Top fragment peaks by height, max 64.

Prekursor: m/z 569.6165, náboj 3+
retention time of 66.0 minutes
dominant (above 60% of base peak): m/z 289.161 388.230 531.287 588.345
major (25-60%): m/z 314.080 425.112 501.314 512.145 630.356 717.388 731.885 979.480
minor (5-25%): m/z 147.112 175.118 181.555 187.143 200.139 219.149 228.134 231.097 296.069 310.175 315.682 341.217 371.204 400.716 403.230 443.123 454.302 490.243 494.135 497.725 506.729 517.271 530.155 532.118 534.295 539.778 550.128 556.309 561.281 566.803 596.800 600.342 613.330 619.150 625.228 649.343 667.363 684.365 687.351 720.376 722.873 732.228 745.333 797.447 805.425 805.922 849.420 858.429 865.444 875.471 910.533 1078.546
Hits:
* TK[+57.0215]EEAELEANNVFR (10%)
* TKEEAE[+57.0215]LEANNVFR (5%)
* TKE[+57.0215]EAELEANNVFR (5%)
* TKEE[+57.0215]AELEANNVFR (5%)
* another sequence or form (75%)
Fragment matches for the leading candidate: 175.118 -> y1 | 649.343 -> y5 | 720.376 -> y6 | 745.333 -> b6 | 849.420 -> y7

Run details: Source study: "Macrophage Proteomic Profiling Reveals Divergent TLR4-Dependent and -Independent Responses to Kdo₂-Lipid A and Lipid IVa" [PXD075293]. The biological source of the sample is Mus musculus. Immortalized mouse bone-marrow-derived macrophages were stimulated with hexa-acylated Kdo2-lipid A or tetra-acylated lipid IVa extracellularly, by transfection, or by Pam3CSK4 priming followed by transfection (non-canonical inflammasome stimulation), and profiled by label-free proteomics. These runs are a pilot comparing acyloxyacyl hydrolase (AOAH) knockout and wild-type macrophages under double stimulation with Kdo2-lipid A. Urea lysis, TCEP reduction, iodoacetamide alkylation, overnight trypsin digestion, C18 ZipTip desalting; nano-LC C18 50 cm column, 190 min gradient, Orbitrap Fusion Eclipse, positive mode, data-dependent HCD, label-free. Sample conditions: strain: immortalized bone-marrow-derived macrophages (iBMDM); material: cells; genotype: wild type; treatment: Pam3CSK4 priming then transfected Kdo2-lipid A (double stimulation); time: 6 h priming then 24 h transfection. The sample was digested using trypsin. Peptides were fragmented with HCD.